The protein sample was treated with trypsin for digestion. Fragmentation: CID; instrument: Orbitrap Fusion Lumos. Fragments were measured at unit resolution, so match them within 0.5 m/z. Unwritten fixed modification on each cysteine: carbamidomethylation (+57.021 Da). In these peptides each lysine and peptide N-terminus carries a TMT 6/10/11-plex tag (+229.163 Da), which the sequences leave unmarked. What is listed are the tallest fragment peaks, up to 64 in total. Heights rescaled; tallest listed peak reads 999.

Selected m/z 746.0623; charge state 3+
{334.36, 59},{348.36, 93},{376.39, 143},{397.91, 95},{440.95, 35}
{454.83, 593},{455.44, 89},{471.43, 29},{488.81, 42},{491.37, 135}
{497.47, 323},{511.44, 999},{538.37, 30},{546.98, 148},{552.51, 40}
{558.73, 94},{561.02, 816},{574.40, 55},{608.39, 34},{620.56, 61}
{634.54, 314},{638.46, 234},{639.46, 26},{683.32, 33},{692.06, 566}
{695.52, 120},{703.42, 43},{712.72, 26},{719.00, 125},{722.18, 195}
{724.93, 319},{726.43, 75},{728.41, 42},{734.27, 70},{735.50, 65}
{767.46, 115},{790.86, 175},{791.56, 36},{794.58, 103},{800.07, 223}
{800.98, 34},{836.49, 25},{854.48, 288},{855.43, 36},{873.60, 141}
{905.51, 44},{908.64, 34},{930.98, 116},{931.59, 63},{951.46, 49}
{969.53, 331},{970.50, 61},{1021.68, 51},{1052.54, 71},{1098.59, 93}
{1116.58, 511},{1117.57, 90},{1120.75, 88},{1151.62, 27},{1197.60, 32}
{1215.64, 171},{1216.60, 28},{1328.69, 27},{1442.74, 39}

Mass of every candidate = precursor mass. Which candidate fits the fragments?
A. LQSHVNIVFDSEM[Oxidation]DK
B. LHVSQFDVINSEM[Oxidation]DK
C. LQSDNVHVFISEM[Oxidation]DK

Candidate A: LQSHVNIVFDSEM[Oxidation]DK. Count the b and y ions that match: 30 for A, 16 for B and 13 for C.

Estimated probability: 99%
Matched peaks:
511.44	b7++
561.02	b8++
454.83	b6++
692.06	b10++
1116.58	y7
969.53	y6
634.54	b9++
854.48	y5
638.46	y3
800.07	b12++
722.18	y10++
1215.64	y8
376.39	y1
873.60	b13++
491.37	y2
695.52	b4
930.98	b14++
767.46	y4
794.58	b5
397.91	b5++
558.73	y7++
1098.59	y7-H2O
348.36	b4++
1117.57	y7 isotope
1120.75	b8
726.43	b11-H2O++
970.50	y6 isotope
1021.68	b7
951.46	y6-H2O
1442.74	y10
855.43	y5 isotope
608.39	y8++
908.64	b6
1197.60	y8-H2O
471.43	b2
1216.60	y8 isotope
1328.69	y9
639.46	y3 isotope
836.49	y5-H2O